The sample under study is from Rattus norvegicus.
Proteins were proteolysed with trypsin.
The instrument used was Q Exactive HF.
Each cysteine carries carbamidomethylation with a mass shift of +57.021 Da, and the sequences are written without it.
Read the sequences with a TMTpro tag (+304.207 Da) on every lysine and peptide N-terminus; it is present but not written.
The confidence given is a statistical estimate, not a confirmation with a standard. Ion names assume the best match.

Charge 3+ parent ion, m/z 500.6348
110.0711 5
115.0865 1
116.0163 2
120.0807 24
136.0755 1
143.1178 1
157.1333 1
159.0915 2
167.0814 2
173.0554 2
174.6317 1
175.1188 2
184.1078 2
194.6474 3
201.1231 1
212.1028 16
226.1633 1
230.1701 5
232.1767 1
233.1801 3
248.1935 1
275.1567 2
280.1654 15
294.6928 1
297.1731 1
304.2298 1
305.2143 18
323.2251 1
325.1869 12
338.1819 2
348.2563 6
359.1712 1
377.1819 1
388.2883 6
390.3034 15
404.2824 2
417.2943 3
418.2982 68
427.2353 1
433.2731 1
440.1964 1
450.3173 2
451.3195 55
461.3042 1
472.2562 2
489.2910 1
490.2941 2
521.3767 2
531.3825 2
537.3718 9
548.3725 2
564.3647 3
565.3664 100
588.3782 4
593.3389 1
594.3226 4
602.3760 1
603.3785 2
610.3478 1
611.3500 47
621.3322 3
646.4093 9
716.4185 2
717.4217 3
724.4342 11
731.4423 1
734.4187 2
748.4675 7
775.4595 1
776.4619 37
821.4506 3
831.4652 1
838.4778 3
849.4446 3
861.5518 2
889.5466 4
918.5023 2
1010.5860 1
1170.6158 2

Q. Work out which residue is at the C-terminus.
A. It is lysine (K).

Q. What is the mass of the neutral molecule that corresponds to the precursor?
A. In daltons, 1498.883, from (m/z − 1.00728) × 3.

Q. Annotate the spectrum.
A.
451.3195: y1 +K
226.1633: y1²⁺
611.3500: y2 +C
724.4342: y3 +L
838.4778: y4 +N
280.1654: y4³⁺
418.2982: b1 +I
565.3664: b2 +F
776.4619: b4 +PN
889.5466: b5 +L
593.3389: y2-H2O
594.3226: y2-NH3
821.4506: y4-NH3
918.5023: y5-NH3
390.3034: a1
537.3718: a2
748.4675: a4
861.5518: a5
184.1078: PN-CO internal
212.1028: PN internal
325.1869: PNL internal
359.1712: FPN internal
472.2562: FPNL internal
120.0807: F immonium
305.2143: whole tag

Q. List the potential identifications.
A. IFPNLCK (near certain, 99%)